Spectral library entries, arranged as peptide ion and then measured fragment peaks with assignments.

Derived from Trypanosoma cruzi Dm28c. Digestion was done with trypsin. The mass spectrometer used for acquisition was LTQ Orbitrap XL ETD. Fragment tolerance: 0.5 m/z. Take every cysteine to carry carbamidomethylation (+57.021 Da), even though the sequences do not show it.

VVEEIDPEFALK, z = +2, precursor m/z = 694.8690
mz:260.14 int:1266 "y2"
mz:272.36 int:1393
mz:319.19 int:1031
mz:354.21 int:1566
mz:368.30 int:1039
mz:375.40 int:1083
mz:400.37 int:1032
mz:405.13 int:1560
mz:407.13 int:1089
mz:423.12 int:1350
mz:457.32 int:2991 "b4"
mz:459.31 int:1050
mz:466.95 int:2026
mz:469.26 int:1371
mz:470.24 int:1368
mz:482.07 int:1628
mz:500.48 int:1747
mz:504.90 int:1100
mz:508.58 int:1365
mz:511.11 int:1040
mz:522.35 int:1051
mz:525.50 int:1055
mz:530.18 int:1111
mz:532.24 int:1061
mz:540.31 int:4407
mz:541.29 int:5547
mz:542.33 int:1255
mz:543.29 int:3298
mz:544.18 int:1318
mz:548.51 int:1225
mz:556.42 int:1088
mz:557.24 int:1182
mz:558.20 int:1538
mz:559.21 int:2632
mz:560.20 int:1178
mz:561.26 int:1354
mz:570.51 int:3406 "b5"
mz:575.19 int:2627
mz:576.09 int:2229
mz:577.18 int:2883
mz:577.93 int:1454
mz:586.30 int:1335
mz:587.53 int:1212
mz:589.43 int:1707
mz:592.15 int:1597
mz:593.25 int:1544
mz:594.24 int:1340
mz:595.23 int:1237
mz:595.97 int:3101 "y10²⁺"
mz:605.11 int:1070
mz:607.27 int:2537 "y5"
mz:608.10 int:1630
mz:609.23 int:1566
mz:609.97 int:1816
mz:613.44 int:1400
mz:616.21 int:1399
mz:619.40 int:2922
mz:620.25 int:2167
mz:626.22 int:1409
mz:627.35 int:1655
mz:629.69 int:1565
mz:630.38 int:1083
mz:632.35 int:2275
mz:636.31 int:2434
mz:638.33 int:1885
mz:642.79 int:1146
mz:645.68 int:1826
mz:648.36 int:1820
mz:649.35 int:2313
mz:650.27 int:1371
mz:651.14 int:1530
mz:651.89 int:1451
mz:654.64 int:1167
mz:659.21 int:3362
mz:660.12 int:2988
mz:663.45 int:1412
mz:664.42 int:1242
mz:666.34 int:2185
mz:667.42 int:3108 "b6-H2O"
mz:704.35 int:5776 "y6"
mz:705.29 int:1895 "y6+i"
mz:718.53 int:2247
mz:755.51 int:1329
mz:782.57 int:1775 "b7"
mz:806.80 int:1153
mz:817.42 int:1649
mz:819.45 int:10000 "y7"
mz:820.44 int:2979 "y7+i"
mz:854.92 int:1487
mz:897.94 int:1053
mz:904.92 int:1159
mz:911.66 int:1417
mz:913.51 int:1047
mz:919.61 int:1416
mz:932.56 int:4558 "y8"
mz:933.84 int:1094
mz:941.64 int:1085
mz:969.82 int:1268
mz:1061.66 int:2018 "y9"
mz:1190.71 int:3921 "y10"
Confidence in the match: 0.99